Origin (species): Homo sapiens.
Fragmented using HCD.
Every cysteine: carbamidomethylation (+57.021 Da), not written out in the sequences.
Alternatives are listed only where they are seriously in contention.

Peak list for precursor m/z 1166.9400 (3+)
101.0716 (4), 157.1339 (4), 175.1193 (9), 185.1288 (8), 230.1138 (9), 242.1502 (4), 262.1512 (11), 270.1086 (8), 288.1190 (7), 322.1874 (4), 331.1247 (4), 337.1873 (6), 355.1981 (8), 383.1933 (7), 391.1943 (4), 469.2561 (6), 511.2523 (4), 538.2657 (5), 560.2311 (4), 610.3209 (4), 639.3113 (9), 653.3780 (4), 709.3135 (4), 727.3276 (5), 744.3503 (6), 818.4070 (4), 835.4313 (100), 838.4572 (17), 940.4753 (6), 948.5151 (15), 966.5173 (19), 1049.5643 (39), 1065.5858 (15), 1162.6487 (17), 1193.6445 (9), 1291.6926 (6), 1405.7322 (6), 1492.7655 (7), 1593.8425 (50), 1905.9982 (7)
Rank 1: [Acetyl]-LSPEGTLTVEAPMPKLATQSNEITIPVTFESR
Assignment confidence: good, 90%
Chemical formula: C154H252N38O52S | Matched intensity: 61% | Bonds covered: 13 of 31 | Source protein: Heat shock protein beta-1 (HSPB1, P04792)
Peak assignments: imm Q at 101.0716; internal LA-CO at 157.1339; y1 at 175.1193; internal LA at 185.1288; internal TQ at 230.1138; y2 at 262.1512; internal EGT-H2O at 270.1086; internal EGT at 288.1190; internal SNE at 331.1247; y3 at 391.1943; y4 at 538.2657; y5 at 639.3113; y7-NH3 at 818.4070; y7 at 835.4313; y8 at 948.5151; y9 at 1049.5643; y10 at 1162.6487; y11 at 1291.6926; y12 at 1405.7322; y13 at 1492.7655; y17 at 1905.9982